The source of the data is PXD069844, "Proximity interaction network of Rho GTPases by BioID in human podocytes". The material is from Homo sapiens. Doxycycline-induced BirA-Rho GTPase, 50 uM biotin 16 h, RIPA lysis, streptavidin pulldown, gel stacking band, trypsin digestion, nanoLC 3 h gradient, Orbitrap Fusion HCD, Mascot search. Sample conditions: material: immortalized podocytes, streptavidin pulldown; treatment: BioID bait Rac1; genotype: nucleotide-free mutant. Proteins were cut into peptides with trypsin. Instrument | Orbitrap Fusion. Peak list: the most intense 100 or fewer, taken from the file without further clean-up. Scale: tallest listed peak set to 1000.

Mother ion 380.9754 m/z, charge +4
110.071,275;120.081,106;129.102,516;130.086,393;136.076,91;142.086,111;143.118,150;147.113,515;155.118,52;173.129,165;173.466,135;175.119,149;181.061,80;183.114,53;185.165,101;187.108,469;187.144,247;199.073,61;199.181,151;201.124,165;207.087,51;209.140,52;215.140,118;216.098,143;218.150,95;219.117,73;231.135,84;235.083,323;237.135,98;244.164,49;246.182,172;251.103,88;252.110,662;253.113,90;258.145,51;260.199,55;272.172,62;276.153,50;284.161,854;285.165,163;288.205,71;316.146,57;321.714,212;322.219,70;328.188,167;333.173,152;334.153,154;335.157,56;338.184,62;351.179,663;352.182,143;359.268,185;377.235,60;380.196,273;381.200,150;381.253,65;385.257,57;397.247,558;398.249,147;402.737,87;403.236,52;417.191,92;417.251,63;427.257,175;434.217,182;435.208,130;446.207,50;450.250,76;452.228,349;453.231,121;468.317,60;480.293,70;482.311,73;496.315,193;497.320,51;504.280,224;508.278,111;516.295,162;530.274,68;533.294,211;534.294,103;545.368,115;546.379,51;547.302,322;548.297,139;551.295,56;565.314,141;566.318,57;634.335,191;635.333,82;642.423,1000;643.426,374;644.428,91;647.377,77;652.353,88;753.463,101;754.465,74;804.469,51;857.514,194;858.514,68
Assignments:
- 147.11: y1
- 246.18: y2
- 359.27: y3
- 545.37: y4
- 642.42: y5
- 321.71: y5^2
- 857.51: y7
- 351.18: b3
- 450.25: b4
- 551.30: b5
- 276.15: b5^2
- 129.10: y1-18
- 130.09: y1-17
- 753.46: y6-17
- 377.24: y6-17^2
- 333.17: b3-18
- 334.15: b3-17
- 338.18: int(HVT)
- 397.25: int(PK[+58.0055]I)
- 452.23: int(NHVT)
- 496.32: int(PK[+58.0055]IV)
- 110.07: Imm-H
- 322.22: y5^2 M+1
- 335.16: b3-17 M+1
- 352.18: b3 M+1
- 398.25: int(PK[+58.0055]I) M+1
- 453.23: int(NHVT) M+1
- 497.32: int(PK[+58.0055]IV) M+1
- 643.43: y5 M+1
- 644.43: y5 M+2
- 754.47: y6-17 M+1
- 858.51: y7 M+1
Candidate sequences:
#1 VNHVTLSQPK[+58.0055]IVK, medium